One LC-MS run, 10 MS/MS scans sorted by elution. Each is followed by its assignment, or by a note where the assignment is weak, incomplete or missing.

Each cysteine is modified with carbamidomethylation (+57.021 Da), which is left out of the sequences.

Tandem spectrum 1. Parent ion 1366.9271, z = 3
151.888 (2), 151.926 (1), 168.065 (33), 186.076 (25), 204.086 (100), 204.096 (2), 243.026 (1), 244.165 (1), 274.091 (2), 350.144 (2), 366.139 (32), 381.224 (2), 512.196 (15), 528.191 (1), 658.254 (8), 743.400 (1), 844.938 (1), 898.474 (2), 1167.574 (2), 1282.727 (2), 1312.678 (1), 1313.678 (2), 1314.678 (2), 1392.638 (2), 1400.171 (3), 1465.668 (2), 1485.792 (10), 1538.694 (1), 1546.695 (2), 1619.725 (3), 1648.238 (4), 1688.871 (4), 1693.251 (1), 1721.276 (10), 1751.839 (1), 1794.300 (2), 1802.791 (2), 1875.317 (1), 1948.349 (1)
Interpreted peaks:
m/z 244.165: y(2)
m/z 381.224: y(3)
m/z 168.065: ox HexNAc-2H2O
m/z 186.076: ox HexNAc-H2O
m/z 204.086: ox HexNAc
m/z 274.091: ox NeuAc-H2O
m/z 366.139: ox HexHexNAc
m/z 512.196: ox HexHexNAcFuc
m/z 528.191: ox Hex2HexNAc
m/z 743.400: Y1²⁺
m/z 844.938: Y2²⁺
m/z 1282.727: Y0
m/z 1485.792: Y1
m/z 1688.871: Y2
Interpretation: AEFNITLIHPK carrying about 2815 Da of N-glycan of unsettled composition, taking the precursor as the M+1 isotope peak
Match probability: 90%
Precursor neutral mass: 4097.759 Da

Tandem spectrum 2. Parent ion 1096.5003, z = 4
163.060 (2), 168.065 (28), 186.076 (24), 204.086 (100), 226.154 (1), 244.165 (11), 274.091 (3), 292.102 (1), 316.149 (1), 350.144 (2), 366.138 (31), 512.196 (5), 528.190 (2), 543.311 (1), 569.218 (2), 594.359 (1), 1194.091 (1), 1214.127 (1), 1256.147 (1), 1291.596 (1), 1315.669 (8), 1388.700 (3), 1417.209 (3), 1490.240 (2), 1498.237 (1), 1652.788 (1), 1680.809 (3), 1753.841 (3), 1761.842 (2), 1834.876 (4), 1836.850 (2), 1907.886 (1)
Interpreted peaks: -
Interpretation: unidentified
Precursor neutral mass: 4381.972 Da

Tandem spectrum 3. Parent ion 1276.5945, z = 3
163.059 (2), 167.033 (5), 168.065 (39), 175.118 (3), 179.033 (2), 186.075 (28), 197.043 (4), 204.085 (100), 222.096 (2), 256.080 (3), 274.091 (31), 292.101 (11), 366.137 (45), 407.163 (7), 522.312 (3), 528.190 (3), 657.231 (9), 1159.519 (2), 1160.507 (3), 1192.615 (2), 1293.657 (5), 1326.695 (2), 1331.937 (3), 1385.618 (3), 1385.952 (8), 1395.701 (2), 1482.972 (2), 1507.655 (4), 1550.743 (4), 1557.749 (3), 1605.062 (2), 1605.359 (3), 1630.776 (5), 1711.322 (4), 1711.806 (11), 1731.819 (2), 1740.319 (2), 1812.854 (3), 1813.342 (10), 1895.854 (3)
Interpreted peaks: -
Interpretation: no reliable match
Precursor neutral mass: 3826.762 Da

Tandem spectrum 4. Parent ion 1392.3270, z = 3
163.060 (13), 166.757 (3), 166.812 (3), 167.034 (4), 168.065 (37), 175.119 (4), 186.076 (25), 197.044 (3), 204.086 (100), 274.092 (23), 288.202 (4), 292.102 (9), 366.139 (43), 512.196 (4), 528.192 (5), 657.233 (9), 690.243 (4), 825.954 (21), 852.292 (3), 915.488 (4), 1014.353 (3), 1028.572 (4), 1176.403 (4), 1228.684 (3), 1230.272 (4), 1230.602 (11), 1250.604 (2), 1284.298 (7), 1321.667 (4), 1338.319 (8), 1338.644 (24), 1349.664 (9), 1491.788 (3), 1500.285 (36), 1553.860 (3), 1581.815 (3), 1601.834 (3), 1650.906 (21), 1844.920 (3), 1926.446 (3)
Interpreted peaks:
m/z 175.119: y(1)
m/z 288.202: y(2)
m/z 915.488: y(8)
m/z 1028.572: y(9)
m/z 1228.684: y(11)
m/z 1553.860: y(14)
m/z 1650.906: y(15)
m/z 825.954: y(15)²⁺
m/z 168.065: ox HexNAc-2H2O
m/z 186.076: ox HexNAc-H2O
m/z 204.086: ox HexNAc
m/z 366.139: ox HexHexNAc
m/z 528.192: ox Hex2HexNAc
m/z 1230.272: Y5³⁺
m/z 1500.285: Y1²⁺
m/z 1601.834: Y2²⁺
m/z 1230.602: Y5³⁺ M+1
Interpretation: RSNYTPITNVPPEVTVLTNSPVELR, glycosylated (about 1378 Da of glycan, composition uncertain)
Match probability: 90%
Precursor neutral mass: 4173.959 Da

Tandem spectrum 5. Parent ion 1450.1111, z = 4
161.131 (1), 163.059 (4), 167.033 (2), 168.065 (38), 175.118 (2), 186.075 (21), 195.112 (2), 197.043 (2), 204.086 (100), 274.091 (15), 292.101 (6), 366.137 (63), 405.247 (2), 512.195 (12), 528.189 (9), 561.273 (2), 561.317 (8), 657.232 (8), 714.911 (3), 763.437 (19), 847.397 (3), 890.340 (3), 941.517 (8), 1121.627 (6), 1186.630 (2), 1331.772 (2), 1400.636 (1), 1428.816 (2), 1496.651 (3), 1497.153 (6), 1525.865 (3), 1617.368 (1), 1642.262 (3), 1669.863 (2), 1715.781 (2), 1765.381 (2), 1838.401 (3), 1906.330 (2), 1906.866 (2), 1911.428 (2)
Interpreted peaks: -
Interpretation: not identified
Precursor neutral mass: 5796.415 Da

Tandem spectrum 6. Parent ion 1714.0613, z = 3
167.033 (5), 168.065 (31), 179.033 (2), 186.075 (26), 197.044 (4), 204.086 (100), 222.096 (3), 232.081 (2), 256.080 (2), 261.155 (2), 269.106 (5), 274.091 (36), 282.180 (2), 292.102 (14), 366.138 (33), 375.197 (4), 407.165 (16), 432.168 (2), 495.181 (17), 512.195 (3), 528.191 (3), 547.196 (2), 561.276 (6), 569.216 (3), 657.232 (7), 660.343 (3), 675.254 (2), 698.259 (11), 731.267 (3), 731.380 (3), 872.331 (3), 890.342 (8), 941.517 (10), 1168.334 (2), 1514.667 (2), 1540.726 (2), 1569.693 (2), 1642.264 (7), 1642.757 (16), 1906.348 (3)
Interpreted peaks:
m/z 261.155: y(3)
m/z 375.197: y(4)
m/z 561.276: y(5)
m/z 660.343: y(6)
m/z 731.380: y(7)
m/z 941.517: y(9)
m/z 269.106: b(2)
m/z 432.168: b(3)
m/z 547.196: b(4)
m/z 675.254: b(5)
m/z 890.342: b(7)
m/z 872.331: b(7)-H2O
m/z 168.065: ox HexNAc-2H2O
m/z 186.075: ox HexNAc-H2O
m/z 204.086: ox HexNAc
m/z 274.091: ox NeuAc-H2O
m/z 292.102: ox NeuAc
m/z 366.138: ox HexHexNAc
m/z 512.195: ox HexHexNAcFuc
m/z 528.191: ox Hex2HexNAc
m/z 657.232: ox HexHexNAcNeuAc
m/z 1540.726: Y0²⁺
m/z 1642.264: Y1²⁺
m/z 282.180: int(PIA)
m/z 1642.757: Y1²⁺ M+1
Interpretation: MHYDQSQPPYYN[+2059.7349]VTAMNVPIAVWNGGK
Match probability: 90%
Chemical formula: C218H331N41O97S2
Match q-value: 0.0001
Precursor neutral mass: 5139.162 Da

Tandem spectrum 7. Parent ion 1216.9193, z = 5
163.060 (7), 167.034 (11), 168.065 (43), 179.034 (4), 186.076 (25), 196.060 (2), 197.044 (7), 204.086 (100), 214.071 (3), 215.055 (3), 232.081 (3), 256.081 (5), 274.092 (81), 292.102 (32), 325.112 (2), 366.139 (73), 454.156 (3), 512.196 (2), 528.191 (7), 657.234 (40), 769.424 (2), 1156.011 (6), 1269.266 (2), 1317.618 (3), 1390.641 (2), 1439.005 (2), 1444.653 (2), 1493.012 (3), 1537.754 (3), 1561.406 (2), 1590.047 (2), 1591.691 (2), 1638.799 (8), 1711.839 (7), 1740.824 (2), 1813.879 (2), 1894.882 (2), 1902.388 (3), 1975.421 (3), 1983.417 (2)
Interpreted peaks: -
Interpretation: not identified
Precursor neutral mass: 6079.560 Da

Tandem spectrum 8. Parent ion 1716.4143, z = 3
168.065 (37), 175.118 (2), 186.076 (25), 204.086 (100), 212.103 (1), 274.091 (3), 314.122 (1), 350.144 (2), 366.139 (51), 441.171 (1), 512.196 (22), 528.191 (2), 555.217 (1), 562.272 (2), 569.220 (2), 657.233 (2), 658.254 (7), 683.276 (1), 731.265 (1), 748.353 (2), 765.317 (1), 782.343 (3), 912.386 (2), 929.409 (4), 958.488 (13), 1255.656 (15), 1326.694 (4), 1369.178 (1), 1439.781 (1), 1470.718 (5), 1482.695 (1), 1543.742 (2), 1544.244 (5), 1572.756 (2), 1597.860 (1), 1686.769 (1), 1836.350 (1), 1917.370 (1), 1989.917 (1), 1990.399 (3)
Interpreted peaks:
m/z 175.118: y(1)
m/z 562.272: y(5)
m/z 748.353: y(6)
m/z 958.488: y(8)
m/z 1255.656: y(11)
m/z 1326.694: y(12)
m/z 1439.781: y(13)
m/z 1597.860: y(15)
m/z 212.103: b(2)
m/z 555.217: b(5)
m/z 683.276: b(6)
m/z 782.343: b(7)
m/z 929.409: b(8)
m/z 1482.695: b(14)
m/z 765.317: b(7)-NH3
m/z 912.386: b(8)-NH3
m/z 168.065: ox HexNAc-2H2O
m/z 186.076: ox HexNAc-H2O
m/z 204.086: ox HexNAc
m/z 274.091: ox NeuAc-H2O
m/z 366.139: ox HexHexNAc
m/z 512.196: ox HexHexNAcFuc
m/z 528.191: ox Hex2HexNAc
m/z 657.233: ox HexHexNAcNeuAc
m/z 1369.178: Y0²⁺
m/z 1470.718: Y1²⁺
m/z 1543.742: Y1+Fuc²⁺
m/z 441.171: int(PNND)
m/z 1544.244: Y1+Fuc²⁺ M+1
Interpretation: NPNNDQVFPNGTLAPSIPIWGGSWR, glycosylated (about 2409 Da of glycan, composition uncertain), taking the precursor as the M+1 isotope peak
Match probability: 90%
Precursor neutral mass: 5146.221 Da

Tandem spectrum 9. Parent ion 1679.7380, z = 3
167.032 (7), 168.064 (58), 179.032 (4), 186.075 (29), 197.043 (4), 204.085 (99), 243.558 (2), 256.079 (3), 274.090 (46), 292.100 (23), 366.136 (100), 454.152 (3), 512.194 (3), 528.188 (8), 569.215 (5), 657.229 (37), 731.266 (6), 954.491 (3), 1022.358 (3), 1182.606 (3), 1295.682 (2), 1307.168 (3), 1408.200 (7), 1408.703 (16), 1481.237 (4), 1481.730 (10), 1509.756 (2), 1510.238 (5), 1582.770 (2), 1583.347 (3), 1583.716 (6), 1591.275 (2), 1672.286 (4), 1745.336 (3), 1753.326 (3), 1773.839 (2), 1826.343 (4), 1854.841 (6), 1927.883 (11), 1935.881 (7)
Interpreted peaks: -
Interpretation: unassigned
Precursor neutral mass: 5036.192 Da

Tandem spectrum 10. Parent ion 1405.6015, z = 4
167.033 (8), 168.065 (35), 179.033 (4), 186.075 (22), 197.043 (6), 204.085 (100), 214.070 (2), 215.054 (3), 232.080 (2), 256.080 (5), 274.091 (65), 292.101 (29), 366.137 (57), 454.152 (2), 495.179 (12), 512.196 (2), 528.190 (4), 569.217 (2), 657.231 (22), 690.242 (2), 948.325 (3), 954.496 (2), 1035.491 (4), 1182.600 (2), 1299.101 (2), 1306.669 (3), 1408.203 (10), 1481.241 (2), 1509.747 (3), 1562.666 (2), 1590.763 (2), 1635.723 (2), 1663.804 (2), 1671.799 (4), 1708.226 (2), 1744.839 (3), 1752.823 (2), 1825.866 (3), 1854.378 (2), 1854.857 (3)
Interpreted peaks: -
Interpretation: none found
Precursor neutral mass: 5618.377 Da

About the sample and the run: Protease for the digest: trypsin. For these spectra the fragmentation method was HCD.